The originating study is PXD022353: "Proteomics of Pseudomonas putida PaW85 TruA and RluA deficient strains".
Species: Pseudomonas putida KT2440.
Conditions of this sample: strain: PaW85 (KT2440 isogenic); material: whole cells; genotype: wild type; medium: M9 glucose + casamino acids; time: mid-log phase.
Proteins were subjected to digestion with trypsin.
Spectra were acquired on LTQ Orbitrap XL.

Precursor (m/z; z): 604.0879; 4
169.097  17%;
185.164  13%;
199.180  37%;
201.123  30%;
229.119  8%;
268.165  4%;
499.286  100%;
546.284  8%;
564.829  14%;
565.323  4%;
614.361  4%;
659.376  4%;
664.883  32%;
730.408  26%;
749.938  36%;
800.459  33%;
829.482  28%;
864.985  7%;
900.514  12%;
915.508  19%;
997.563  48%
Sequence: LIDLETETGLTVAEIKEINRR
Match probability: 0.90
Close rivals: none close
Formula: C104H181N29O36; Calculated mass: 2412.3224 Da; Error: +0.0 ppm; Backbone bonds with an ion: 7 of 20; Measured neutral mass: 2412.322 Da
Identified fragments:
199.18 → a2
564.83 → y9^2+
614.36 → y10^2+
664.88 → y11^2+
749.94 → y13^2+
800.46 → y14^2+
864.99 → y15^2+
915.51 → y16^2+